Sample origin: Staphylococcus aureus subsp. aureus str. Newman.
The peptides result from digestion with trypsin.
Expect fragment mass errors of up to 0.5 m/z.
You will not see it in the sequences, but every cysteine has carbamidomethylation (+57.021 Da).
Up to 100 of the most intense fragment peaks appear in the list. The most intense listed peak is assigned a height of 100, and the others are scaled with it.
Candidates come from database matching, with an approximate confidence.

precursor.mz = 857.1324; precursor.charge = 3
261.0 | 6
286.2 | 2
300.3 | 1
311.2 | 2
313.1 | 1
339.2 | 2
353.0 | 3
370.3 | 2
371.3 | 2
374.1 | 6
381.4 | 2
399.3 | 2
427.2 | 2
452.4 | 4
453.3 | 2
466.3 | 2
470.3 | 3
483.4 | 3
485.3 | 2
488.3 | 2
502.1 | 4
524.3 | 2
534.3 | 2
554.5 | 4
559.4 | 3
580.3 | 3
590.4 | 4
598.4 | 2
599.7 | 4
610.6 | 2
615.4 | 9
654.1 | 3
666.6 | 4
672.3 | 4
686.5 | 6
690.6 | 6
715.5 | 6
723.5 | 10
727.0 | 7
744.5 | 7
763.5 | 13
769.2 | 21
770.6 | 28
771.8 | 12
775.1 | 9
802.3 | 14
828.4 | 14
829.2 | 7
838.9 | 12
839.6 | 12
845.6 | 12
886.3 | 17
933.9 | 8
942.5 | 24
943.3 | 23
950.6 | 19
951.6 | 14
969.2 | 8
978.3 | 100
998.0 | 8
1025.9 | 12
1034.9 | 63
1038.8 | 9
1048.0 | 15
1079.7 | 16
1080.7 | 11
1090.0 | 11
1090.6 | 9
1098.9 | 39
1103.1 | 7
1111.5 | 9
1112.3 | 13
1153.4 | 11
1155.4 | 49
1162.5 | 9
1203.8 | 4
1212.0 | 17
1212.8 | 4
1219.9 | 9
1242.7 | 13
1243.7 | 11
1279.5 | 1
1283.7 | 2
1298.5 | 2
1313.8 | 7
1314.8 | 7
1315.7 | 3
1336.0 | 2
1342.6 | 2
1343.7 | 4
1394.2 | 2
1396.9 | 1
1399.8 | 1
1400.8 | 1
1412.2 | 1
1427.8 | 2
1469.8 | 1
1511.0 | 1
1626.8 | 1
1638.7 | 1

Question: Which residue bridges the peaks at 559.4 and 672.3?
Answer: Here the gap is 112.9, a match for leucine or isoleucine (L/I) with its residue mass of 113.1.

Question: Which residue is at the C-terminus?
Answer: The residue is lysine (K).

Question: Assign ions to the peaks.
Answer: y4 (488.3) | y5 (559.4) | y6 (672.3) | y13++ (715.5) | y15++ (828.4) | y16++ (886.3) | y17++ (942.5) | y18++ (978.3) | y19++ (1034.9) | y21++ (1155.4) | y21+++ (770.6) | y22++ (1219.9) | b2 (261.0) | b3 (374.1) | b4 (502.1) | b5 (615.4) | b6 (686.5) | b14 (1626.8) | b21++ (1162.5) | b22++ (1212.0) | y4-H2O (470.3) | y18-H2O++ (969.2) | b4-NH3 (485.3) | y20++ or b20++ (1098.9)

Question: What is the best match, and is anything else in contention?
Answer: MELQLAIDLLNKEDAAELANKVK
Est. probability: 99%
Also possible: nothing close

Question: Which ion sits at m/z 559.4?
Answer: That's y5 at m/z 559.4, in other words the last 5 residues (ANKVK), charge 1+.

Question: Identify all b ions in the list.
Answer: b2, b3, b4, b5, b6, b14, b21 and b22.

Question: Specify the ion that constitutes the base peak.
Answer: Assignment for m/z 978.3: y18++, i.e. the last 18 residues (AIDLLNKEDAAELANKVK), charge 2+.

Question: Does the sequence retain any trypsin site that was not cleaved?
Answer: Missed after K12 and K21; count 2.